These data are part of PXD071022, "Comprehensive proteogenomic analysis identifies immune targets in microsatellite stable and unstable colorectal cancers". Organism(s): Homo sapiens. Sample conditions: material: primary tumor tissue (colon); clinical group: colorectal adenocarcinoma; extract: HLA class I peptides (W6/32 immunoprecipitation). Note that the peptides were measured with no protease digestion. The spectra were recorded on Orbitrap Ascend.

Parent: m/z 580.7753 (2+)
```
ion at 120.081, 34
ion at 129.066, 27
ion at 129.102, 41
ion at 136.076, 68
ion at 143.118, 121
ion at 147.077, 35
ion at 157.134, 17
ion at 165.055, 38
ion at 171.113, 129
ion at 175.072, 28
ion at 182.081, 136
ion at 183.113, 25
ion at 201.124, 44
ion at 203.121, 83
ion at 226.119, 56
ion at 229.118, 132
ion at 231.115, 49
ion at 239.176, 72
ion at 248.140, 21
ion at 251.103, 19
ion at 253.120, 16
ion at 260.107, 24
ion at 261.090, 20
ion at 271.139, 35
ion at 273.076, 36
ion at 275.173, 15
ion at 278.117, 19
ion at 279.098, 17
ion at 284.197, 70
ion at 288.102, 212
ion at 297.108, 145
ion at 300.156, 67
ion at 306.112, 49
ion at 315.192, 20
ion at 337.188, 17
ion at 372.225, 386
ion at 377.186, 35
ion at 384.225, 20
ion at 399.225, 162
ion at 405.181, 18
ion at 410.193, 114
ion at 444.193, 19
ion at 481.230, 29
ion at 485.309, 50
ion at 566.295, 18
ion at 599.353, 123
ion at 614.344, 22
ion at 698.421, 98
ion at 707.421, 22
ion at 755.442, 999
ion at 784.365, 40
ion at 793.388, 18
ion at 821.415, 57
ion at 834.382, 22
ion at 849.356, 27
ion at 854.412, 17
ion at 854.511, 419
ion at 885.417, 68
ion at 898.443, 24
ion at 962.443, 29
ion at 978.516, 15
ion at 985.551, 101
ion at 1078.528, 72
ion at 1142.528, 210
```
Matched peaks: 182.081 -> y(1) +Y; 410.193 -> y(3) +DL; 566.295 -> y(4) +R; 784.365 -> y(6) +AM(+15.99); 885.417 -> y(7) +T; 377.186 -> b(3) +QFT; 821.415 -> y(7)-CH4SO; 849.356 -> b(7)-NH3; 962.443 -> b(8)-NH3; 481.230 -> b(8)-H2O^2; 248.140 -> a(2); 120.081 -> immonium F; 136.076 -> immonium Y
Assignment: QFTAM(+15.99)RDLY
P(correct): 90%
Runners-up: none
Neutral mass: 1159.536 Da
Probably mixed in: SSMVGVNLPQK [z=2] - 175.072 -> b(2); 275.173 -> y(2); 306.112 -> b(3); 372.225 -> y(3); 405.181 -> b(4); 485.309 -> y(4); 599.353 -> y(5); 698.421 -> y(6); 755.442 -> y(7); 854.511 -> y(8); 985.551 -> y(9)